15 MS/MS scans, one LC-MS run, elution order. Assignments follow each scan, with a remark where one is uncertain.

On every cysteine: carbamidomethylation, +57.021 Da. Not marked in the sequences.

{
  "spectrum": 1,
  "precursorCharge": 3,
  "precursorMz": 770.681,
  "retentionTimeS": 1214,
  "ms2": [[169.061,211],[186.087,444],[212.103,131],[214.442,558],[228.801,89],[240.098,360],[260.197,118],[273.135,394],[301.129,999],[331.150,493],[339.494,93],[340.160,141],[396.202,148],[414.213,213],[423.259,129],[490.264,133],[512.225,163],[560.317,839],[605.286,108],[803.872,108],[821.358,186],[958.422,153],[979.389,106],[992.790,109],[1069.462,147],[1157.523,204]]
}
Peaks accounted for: {"y4": 490.264, "y5 +D": 605.286, "y7 +SE": 821.358, "y8 +H": 958.422, "y10 +AQ": 1157.523, "b2 +GQ": 186.087, "y9-NH3": 1069.462, "b2-NH3": 169.061, "int PNQ": 340.160}
Top hit: GQEQQSPNQGVAQHSEDSQQK (prob. 0.90)
Monoisotopic mass: 2309.0268 Da; Intensity explained: 25%; Bond coverage: 6 of 20; Organism: Saccharomyces cerevisiae; Termini: one end was not made by the enzyme

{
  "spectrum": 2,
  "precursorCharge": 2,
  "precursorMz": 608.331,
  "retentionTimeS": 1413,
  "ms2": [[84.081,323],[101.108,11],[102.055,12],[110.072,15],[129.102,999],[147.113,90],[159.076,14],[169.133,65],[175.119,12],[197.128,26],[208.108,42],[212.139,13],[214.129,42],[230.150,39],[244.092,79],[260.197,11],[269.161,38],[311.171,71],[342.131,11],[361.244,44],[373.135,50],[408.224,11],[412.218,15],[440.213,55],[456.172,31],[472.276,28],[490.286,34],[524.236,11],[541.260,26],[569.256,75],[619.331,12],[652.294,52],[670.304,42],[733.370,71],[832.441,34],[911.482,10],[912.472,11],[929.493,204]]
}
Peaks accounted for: {"y1 +K": 147.113, "y2 +L": 260.197, "y3 +T": 361.244, "y4 +E": 490.286, "y5 +E": 619.331, "y6 +N": 733.370, "y7 +V": 832.441, "y8 +P": 929.493, "b2 +GT": 159.076, "y1-H2O": 129.102, "y4-H2O": 472.276, "y8-H2O": 911.482, "y8-NH3": 912.472, "b3-H2O": 269.161, "int PVN": 311.171, "int NEE": 373.135, "int PVNE": 440.213, "int PVNEE": 569.256, "int PVNEET": 670.304, "imm(K-NH3)": 84.081, "imm(K)": 101.108, "imm(E)": 102.055}
Top hit: GTKPVNEETLK (prob. 0.99)
Monoisotopic mass: 1214.6507 Da; Intensity explained: 82%; Bond coverage: 9 of 10; Organism: Saccharomyces cerevisiae; Termini: one end was not made by the enzyme

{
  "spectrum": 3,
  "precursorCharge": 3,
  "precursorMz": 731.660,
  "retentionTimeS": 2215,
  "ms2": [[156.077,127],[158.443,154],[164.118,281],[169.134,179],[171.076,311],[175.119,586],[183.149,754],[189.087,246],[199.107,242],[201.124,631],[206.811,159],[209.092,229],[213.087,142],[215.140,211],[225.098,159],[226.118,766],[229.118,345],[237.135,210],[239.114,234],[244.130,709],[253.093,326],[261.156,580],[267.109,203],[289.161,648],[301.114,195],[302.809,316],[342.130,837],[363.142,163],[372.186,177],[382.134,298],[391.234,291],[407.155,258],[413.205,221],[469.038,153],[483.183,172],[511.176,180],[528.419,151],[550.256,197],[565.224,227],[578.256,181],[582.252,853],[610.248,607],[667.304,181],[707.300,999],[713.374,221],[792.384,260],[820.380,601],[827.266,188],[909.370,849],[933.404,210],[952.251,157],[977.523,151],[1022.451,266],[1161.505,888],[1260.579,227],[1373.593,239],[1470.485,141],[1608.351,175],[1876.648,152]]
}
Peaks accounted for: {"y2 +NK": 261.156, "y5 +NYE": 667.304, "y7 +HE": 933.404, "y11": 1373.593, "b2 +VE": 229.118, "b5 +EDH": 610.248, "b6 +P": 707.300, "b7 +I": 820.380, "b10 +PED": 1161.505, "b11 +V": 1260.579, "y2-NH3": 244.130, "y3-H2O": 372.186, "a2": 201.124, "a5": 582.252, "a7": 792.384, "int PED": 342.130, "int EDH": 382.134, "int ENY": 407.155, "int EEDH": 511.176, "int PEDVH": 578.256}
Top hit: VEEDHPIPEDVHENYENK (prob. 0.90)
Monoisotopic mass: 2191.9658 Da; Intensity explained: 47%; Bond coverage: 8 of 17; Termini: one end was not made by the enzyme

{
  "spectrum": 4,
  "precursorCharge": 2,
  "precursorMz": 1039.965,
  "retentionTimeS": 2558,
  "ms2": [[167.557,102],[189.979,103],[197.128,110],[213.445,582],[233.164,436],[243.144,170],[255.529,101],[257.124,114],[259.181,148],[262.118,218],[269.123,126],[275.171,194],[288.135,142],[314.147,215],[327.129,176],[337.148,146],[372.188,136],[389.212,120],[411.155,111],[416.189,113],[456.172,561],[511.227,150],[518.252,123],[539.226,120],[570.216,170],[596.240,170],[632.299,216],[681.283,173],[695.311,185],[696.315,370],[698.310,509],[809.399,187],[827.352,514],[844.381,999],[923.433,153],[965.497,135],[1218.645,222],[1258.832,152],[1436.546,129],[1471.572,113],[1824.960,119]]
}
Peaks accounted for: {"y2 +KQ": 275.171, "y3 +N": 389.212, "y4 +E": 518.252, "y5 +N": 632.299, "y7 +PD": 844.381, "y3-NH3": 372.188, "y7-NH3": 827.352, "a2": 233.164, "int GAQ": 257.124, "int FGG": 262.118, "int PDN": 327.129, "int PDNE": 456.172, "int PDNEN": 570.216, "int PDNENK": 698.310}
Top hit: LFGGAGAQSTDETPDNENKQ (prob. 0.90)
Monoisotopic mass: 2077.9189 Da; Intensity explained: 50%; Bond coverage: 5 of 19; Organism: Saccharomyces cerevisiae; Termini: one end was not made by the enzyme

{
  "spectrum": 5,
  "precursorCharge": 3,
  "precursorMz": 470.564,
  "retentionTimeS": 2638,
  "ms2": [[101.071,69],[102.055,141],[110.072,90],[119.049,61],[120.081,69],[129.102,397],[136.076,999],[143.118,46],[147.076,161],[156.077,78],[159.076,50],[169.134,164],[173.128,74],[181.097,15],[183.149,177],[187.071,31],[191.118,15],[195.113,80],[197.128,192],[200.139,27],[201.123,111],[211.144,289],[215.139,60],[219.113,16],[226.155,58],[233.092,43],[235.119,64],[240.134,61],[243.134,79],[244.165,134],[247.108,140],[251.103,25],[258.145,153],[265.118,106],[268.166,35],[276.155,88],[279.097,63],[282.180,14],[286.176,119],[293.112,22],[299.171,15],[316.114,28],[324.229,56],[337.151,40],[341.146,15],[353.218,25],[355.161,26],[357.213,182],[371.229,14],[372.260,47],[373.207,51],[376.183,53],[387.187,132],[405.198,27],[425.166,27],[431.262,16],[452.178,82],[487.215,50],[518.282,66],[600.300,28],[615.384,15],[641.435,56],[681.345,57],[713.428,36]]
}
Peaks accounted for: {"y2 +EK": 276.155, "y3 +E": 405.198, "y4 +L": 518.282, "y5 +Y": 681.345, "b4": 487.215, "b5 +L": 600.300, "y1-H2O": 129.102, "y2-H2O": 258.145, "y3-H2O": 387.187, "b3-H2O": 341.146, "imm(Q)": 101.071, "imm(E)": 102.055, "imm(Y)": 136.076}
Top hit: KDDQLEYLEEK (prob. 0.95)
Monoisotopic mass: 1408.6722 Da; Intensity explained: 39%; Bond coverage: 6 of 10; Termini: one end was not made by the enzyme

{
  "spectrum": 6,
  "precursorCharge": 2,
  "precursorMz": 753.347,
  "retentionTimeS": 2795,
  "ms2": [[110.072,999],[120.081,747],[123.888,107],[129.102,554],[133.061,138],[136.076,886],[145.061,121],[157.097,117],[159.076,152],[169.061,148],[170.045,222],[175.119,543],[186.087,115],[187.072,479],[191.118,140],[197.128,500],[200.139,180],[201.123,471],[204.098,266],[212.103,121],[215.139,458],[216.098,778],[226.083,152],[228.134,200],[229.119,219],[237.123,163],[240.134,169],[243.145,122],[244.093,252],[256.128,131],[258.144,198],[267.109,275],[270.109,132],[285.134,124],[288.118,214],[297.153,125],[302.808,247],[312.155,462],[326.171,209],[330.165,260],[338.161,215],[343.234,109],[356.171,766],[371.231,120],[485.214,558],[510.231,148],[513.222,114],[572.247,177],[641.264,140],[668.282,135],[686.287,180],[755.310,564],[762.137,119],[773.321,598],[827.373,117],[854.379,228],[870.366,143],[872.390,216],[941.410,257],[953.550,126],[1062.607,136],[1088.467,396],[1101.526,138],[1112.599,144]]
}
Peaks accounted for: {"y2 +NA": 204.098, "b3 +AFH": 356.171, "b4 +E": 485.214, "b5 +S": 572.247, "b6 +N": 686.287, "b7 +S": 773.321, "b8 +V": 872.390, "b10 +SE": 1088.467, "y2-H2O": 186.087, "y2-NH3": 187.072, "y3-NH3": 288.118, "b3-H2O": 338.161, "b6-H2O": 668.282, "b7-H2O": 755.310, "b8-H2O": 854.379, "b9-H2O": 941.410, "a2": 191.118, "int IT-H2O": 197.128, "int IT": 215.139, "int TN": 216.098, "int HE": 267.109, "int FH": 285.134, "int SEI-H2O": 312.155, "int SEI": 330.165, "imm(H)": 110.072, "imm(F)": 120.081}
Top hit: AFHESNSVSEITNA (prob. 0.99)
Monoisotopic mass: 1504.6794 Da; Intensity explained: 57%; Bond coverage: 8 of 13; Organism: Saccharomyces cerevisiae; Termini: one end was not made by the enzyme

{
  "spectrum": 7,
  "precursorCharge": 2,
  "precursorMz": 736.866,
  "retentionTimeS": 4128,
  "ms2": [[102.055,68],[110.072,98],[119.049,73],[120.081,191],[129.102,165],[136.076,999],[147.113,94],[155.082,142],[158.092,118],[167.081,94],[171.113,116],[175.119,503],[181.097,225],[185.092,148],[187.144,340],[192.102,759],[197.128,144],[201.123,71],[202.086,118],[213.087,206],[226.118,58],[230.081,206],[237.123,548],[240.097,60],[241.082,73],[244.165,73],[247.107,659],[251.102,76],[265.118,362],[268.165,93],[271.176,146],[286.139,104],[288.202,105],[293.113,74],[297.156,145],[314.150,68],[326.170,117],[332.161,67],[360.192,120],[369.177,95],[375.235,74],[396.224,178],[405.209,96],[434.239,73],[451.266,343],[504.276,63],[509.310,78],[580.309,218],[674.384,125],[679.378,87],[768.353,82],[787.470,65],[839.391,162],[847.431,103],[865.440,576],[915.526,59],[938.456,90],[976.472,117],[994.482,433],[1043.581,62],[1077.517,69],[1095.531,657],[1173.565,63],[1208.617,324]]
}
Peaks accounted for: {"y1 +R": 175.119, "y2 +L": 288.202, "y3 +Y": 451.266, "y4 +E": 580.309, "y5 +V": 679.378, "y7 +EG": 865.440, "y8 +E": 994.482, "y9 +T": 1095.531, "y10 +L": 1208.617, "b2 +YT": 265.118, "y1-NH3": 158.092, "y2-NH3": 271.176, "y3-NH3": 434.239, "y7-H2O": 847.431, "y8-H2O": 976.472, "y9-H2O": 1077.517, "b2-H2O": 247.107, "b3-H2O": 360.192, "a2": 237.123, "int EGV": 286.139, "int EY": 293.113, "imm(E)": 102.055, "imm(Y)": 136.076}
Top hit: YTLTEEGVEYLR (prob. 0.99)
Monoisotopic mass: 1471.7195 Da; Intensity explained: 56%; Bond coverage: 9 of 11; Termini: one end was not made by the enzyme

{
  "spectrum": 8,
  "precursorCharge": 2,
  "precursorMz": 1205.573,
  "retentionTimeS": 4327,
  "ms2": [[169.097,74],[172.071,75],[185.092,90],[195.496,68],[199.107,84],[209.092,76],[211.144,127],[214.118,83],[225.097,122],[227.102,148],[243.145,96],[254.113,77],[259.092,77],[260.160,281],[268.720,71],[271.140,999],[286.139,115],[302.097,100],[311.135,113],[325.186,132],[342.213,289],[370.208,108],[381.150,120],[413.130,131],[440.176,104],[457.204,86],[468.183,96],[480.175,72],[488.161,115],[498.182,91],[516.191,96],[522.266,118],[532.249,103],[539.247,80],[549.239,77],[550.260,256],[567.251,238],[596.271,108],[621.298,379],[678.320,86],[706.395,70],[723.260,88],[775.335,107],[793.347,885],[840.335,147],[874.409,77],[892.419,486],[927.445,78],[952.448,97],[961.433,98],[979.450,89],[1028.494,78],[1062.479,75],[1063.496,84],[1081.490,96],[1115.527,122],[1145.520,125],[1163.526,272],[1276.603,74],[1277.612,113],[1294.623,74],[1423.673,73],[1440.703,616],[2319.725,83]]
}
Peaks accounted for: {"y2 +LQ": 260.160, "y10": 1028.494, "y11 +S": 1115.527, "y14 +PEV": 1440.703, "b3 +VGN": 271.140, "b4 +V": 370.208, "y9-NH3": 874.409, "y14-NH3": 1423.673, "b3-NH3": 254.113, "b6-NH3": 539.247, "b9-NH3": 840.335, "b10-H2O": 952.448, "b13-H2O": 1277.612, "a3": 243.145, "a4": 342.213, "int VGE": 286.139, "int GED": 302.097, "int HAGD": 381.150, "int PEVSH": 550.260, "int PEVSHA": 621.298}
Top hit: VGNVGEDDAIPEVSHAGDVSTTLQ (prob. 0.90)
Monoisotopic mass: 2409.1296 Da; Intensity explained: 43%; Bond coverage: 6 of 23; Organism: Saccharomyces cerevisiae; Termini: one end was not made by the enzyme

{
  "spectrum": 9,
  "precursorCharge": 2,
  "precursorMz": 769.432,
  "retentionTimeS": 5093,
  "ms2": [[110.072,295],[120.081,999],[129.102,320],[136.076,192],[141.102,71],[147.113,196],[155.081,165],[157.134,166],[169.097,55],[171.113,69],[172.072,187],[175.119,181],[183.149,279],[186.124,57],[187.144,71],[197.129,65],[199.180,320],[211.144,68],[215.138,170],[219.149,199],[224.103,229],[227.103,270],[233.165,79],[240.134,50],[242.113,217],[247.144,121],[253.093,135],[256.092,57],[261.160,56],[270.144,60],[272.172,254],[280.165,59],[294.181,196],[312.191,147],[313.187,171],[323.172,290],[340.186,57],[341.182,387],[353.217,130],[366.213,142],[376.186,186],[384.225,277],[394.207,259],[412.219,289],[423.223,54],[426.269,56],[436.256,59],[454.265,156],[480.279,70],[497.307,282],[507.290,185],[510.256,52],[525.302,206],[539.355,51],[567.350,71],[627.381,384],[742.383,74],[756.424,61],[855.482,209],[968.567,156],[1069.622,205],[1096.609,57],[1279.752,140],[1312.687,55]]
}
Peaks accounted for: {"y1 +R": 175.119, "y5": 627.381, "y6 +E": 756.424, "y8 +LV": 968.567, "y9 +T": 1069.622, "y11 +PI": 1279.752, "b2 +NG": 172.072}
Top hit: NGSPITLVEPEILR (prob. 0.90)
Monoisotopic mass: 1536.8512 Da; Intensity explained: 12%; Bond coverage: 7 of 13; Organism: Saccharomyces cerevisiae; Termini: one end was not made by the enzyme

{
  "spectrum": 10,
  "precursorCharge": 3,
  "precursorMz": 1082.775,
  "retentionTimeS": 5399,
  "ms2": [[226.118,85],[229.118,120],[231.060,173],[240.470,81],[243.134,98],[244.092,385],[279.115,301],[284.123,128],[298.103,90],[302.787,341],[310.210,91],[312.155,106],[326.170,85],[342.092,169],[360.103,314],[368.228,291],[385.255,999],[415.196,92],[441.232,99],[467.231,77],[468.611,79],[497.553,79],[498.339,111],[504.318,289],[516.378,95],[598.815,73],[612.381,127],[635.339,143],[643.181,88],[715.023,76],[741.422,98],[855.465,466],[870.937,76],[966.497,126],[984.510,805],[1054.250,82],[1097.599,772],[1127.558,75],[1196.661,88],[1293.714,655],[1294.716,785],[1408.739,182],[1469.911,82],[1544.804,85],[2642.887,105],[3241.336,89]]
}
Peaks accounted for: {"y3 +PLR": 385.255, "y4 +I": 498.339, "y5 +N": 612.381, "y6 +E": 741.422, "y7 +N": 855.465, "y8 +E": 984.510, "y9 +I": 1097.599, "y10 +V": 1196.661, "y11 +P": 1293.714, "y12 +D": 1408.739, "b2 +DD": 231.060, "y3-NH3": 368.228, "y8-H2O": 966.497, "b6-NH3": 643.181, "int IE": 243.134, "int NE": 244.092, "int PVI": 310.210, "int VDP": 312.155, "int EDD-H2O": 342.092, "int EDD": 360.103, "y11 iso1": 1294.716}
Top hit: DDNEGEDDEEDDEDDVDPVIENENIPLR via the M+2 peak (prob. 0.80); DDENGEDDEEDDEDDVDPVIENENIPLR via the M+2 peak (prob. 0.05)
These differ by one swap of neighbours.

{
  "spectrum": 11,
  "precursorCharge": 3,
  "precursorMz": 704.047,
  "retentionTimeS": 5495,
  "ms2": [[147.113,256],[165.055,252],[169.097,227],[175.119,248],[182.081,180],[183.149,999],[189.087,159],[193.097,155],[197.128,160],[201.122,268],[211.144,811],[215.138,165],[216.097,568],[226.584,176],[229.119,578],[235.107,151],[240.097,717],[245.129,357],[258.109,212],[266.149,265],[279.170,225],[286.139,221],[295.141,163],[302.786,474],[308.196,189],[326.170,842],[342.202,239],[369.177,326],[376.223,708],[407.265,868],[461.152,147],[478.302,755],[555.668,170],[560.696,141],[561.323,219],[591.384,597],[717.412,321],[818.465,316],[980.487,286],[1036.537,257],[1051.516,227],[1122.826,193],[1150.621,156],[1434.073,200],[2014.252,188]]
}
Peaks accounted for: {"y1 +K": 147.113, "y5": 561.323, "y7 +GV": 717.412, "y8 +T": 818.465, "b2 +AP": 169.097, "b3 +P": 266.149, "b5 +LV": 478.302, "b6 +I": 591.384, "y2-NH3": 201.122, "int GVE": 286.139, "int PPL": 308.196, "int PPLV": 407.265, "int SEED": 461.152}
Top hit: APPLVISEEDLQTGVETIAK (prob. 0.90)
Monoisotopic mass: 2109.1205 Da; Intensity explained: 30%; Bond coverage: 8 of 19; Organism: Saccharomyces cerevisiae; Termini: one end was not made by the enzyme

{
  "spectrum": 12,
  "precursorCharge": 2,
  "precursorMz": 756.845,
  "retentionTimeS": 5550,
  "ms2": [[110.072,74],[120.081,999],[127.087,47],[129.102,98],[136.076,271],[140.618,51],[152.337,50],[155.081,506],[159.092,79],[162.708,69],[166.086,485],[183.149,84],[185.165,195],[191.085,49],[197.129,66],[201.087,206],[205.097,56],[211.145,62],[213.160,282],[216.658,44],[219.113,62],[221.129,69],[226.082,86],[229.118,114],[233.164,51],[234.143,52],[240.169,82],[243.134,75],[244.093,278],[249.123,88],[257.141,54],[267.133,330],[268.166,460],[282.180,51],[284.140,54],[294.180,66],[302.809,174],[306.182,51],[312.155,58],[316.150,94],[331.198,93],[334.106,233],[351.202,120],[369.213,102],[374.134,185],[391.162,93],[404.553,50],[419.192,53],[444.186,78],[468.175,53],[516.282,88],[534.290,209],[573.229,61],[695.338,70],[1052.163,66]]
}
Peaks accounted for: {"y1 +F": 166.086, "y2 +T": 267.133, "y5 +PGL": 534.290, "b2 +QD": 244.093, "b3 +F": 391.162, "y2-H2O": 249.123, "y5-H2O": 516.282, "b2-H2O": 226.082, "b3-NH3": 374.134, "b4-H2O": 444.186, "b5-H2O": 573.229, "int PGL": 268.166, "int PGLT": 369.213, "int FAEA": 419.192, "imm(F)": 120.081}
Top hit: QDFAEATSEPGLTF (prob. 0.90)
Monoisotopic mass: 1511.6780 Da; Intensity explained: 47%; Bond coverage: 5 of 13; Organism: Saccharomyces cerevisiae; Termini: one end was not made by the enzyme

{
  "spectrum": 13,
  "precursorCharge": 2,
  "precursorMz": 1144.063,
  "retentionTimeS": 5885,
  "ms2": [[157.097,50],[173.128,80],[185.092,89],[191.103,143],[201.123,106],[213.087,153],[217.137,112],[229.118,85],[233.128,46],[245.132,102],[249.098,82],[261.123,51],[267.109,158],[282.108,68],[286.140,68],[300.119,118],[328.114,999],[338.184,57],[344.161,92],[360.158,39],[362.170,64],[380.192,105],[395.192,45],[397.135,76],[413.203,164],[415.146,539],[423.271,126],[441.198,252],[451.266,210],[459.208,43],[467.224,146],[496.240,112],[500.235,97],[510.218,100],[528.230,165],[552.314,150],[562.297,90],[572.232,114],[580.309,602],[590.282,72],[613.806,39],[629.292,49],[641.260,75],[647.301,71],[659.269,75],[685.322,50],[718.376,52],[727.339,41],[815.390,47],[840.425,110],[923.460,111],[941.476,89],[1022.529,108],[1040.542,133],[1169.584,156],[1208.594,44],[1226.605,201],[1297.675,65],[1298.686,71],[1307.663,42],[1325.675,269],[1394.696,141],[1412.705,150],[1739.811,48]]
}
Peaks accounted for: {"y2 +TA": 191.103, "b2 +LS": 201.123, "b4 +LH": 451.266, "b5 +E": 580.309, "b7 +PY": 840.425, "b8 +T": 941.476, "b9 +V": 1040.542, "b10 +E": 1169.584, "b11 +G": 1226.605, "b11²⁺": 613.806, "b12 +V": 1325.675, "b13 +S": 1412.705, "b16 +PDD": 1739.811, "b5-H2O": 562.297, "b8-H2O": 923.460, "b9-H2O": 1022.529, "b11-H2O": 1208.594, "b12-H2O": 1307.663, "b13-H2O": 1394.696, "a2": 173.128, "a4": 423.271, "a5": 552.314, "a12": 1297.675, "int SPD-H2O": 282.108, "int VEG": 286.140, "int SPD": 300.119, "int PDD": 328.114, "int SLH": 338.184, "int PYT-H2O": 344.161, "int DLM": 360.158, "int PYT": 362.170, "int LHE": 380.192, "int SPDD": 415.146, "int PDDL": 441.198, "int SLHE": 467.224, "int PYTVE": 590.282, "int PYTVEG": 647.301, "int PDDLML": 685.322, "a12 iso1": 1298.686}
Top hit: LSLHEPYTVEGVSPDDLMLTA (prob. 0.99)
Monoisotopic mass: 2286.1090 Da; Intensity explained: 73%; Bond coverage: 12 of 20; Termini: one end was not made by the enzyme

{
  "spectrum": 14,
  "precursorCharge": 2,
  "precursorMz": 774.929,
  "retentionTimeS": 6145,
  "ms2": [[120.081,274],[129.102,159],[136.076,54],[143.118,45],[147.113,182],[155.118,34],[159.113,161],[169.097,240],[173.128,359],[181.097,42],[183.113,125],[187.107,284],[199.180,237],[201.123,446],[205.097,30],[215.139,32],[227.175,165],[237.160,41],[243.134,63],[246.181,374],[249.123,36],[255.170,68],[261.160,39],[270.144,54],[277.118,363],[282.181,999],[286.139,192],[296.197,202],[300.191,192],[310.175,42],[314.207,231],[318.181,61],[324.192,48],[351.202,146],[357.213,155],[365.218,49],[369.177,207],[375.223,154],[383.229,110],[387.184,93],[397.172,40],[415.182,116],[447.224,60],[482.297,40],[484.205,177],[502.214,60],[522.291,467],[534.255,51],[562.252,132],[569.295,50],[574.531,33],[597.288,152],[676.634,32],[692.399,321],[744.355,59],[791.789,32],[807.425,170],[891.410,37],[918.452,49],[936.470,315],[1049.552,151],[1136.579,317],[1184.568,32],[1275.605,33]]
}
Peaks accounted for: {"y1 +K": 147.113, "y2 +V": 246.181, "y3 +E": 375.223, "y4 +F": 522.291, "y6 +GI": 692.399, "y7 +D": 807.425, "y8 +E": 936.470, "y9 +I": 1049.552, "y10 +S": 1136.579, "b2 +VS": 187.107, "b3 +L": 300.191, "y1-H2O": 129.102, "y3-H2O": 357.213, "y8-H2O": 918.452, "b2-H2O": 169.097, "b3-H2O": 282.181, "b5-H2O": 482.297, "a2": 159.113, "int SL-CO": 173.128, "int SL-H2O": 183.113, "int LL-CO": 199.180, "int SL": 201.123, "int IE-CO": 215.139, "int LL": 227.175, "int IE": 243.134, "int FE-CO": 249.123, "int IF": 261.160, "int FE": 277.118, "int DGI": 286.139, "int SLL-H2O": 296.197, "int SLL": 314.207, "int GIF": 318.181, "int IEDG": 415.182, "int GIFE": 447.224, "imm(F)": 120.081}
Top hit: VSLLSIEDGIFEVK (prob. 0.99)
Monoisotopic mass: 1547.8447 Da; Intensity explained: 80%; Bond coverage: 11 of 13; Termini: one end was not made by the enzyme

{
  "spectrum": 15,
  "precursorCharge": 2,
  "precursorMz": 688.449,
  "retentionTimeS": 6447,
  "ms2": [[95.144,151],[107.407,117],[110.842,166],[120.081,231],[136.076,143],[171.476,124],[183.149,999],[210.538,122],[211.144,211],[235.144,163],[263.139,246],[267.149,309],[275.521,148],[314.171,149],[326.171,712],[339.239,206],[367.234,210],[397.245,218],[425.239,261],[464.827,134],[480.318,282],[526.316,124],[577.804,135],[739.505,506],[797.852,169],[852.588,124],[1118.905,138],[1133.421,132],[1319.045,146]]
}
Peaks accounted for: {"y7": 739.505, "y8 +I": 852.588, "b2 +PL": 211.144, "b3 +D": 326.171, "b4 +V": 425.239, "a2": 183.149, "a4": 397.245, "int DVV": 314.171, "int PIGV": 367.234, "int PIGVL": 480.318}
Top hit: PLDVVIPIGVLIK (prob. 0.90)
Monoisotopic mass: 1374.8850 Da; Intensity explained: 54%; Bond coverage: 5 of 12; Organism: Saccharomyces cerevisiae

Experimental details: Sample organism: Saccharomyces cerevisiae. Baker's yeast strains (wild type, RPN4 deletion, and reduced-proteasome PRE1 promoter mutant) were exposed briefly to ethanol. The proteomes were compared to see how the ubiquitin-proteasome system and Rpn4 shape the ethanol stress response. Recorded for this sample: medium: YPD. Peptides were produced with trypsin as the protease. Measured on Q Exactive HF.